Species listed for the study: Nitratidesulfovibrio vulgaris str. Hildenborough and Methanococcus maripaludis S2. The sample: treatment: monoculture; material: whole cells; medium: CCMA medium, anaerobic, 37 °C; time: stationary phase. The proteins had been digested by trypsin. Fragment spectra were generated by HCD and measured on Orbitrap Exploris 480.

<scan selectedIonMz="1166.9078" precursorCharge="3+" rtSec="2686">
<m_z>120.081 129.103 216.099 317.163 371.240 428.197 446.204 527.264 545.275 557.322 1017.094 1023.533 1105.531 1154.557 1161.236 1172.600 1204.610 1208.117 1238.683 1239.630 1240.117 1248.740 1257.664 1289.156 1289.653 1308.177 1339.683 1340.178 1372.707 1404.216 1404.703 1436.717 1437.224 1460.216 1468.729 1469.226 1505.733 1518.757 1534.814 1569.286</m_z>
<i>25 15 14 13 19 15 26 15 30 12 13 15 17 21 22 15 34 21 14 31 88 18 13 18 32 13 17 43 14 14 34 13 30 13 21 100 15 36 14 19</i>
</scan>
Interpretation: AGSFTVEETVAVVETAEGEKEIM[Oxidation]MMQKWPVR
Probability correct: 35%
Close rivals: AGSFTVEETVAVVETAEGEKEIMM[Oxidation]MQKWPVR - 30%; AGSFTVEETVAVVETAEGEKEIMMM[Oxidation]QKWPVR - 25%
Protein match: A-type ATP synthase subunit A (atpA, Q6LYE7)
Identified fragments under the best match:
120.081: F immonium
216.099: b3
371.240: y3
446.204: b5-H2O
545.275: b6-H2O
557.322: y4
1154.557: y19^2+
1161.236: parent-NH3^3+
1239.630: y21^2+
1289.156: y22^2+
1289.653: y22^2+ isotope
1339.683: y23^2+
1340.178: y23^2+ isotope
1404.216: y24^2+
1436.717: y25-CH4SO^2+
1437.224: y25-CH4SO^2+ isotope
1460.216: y25-NH3^2+
1468.729: y25^2+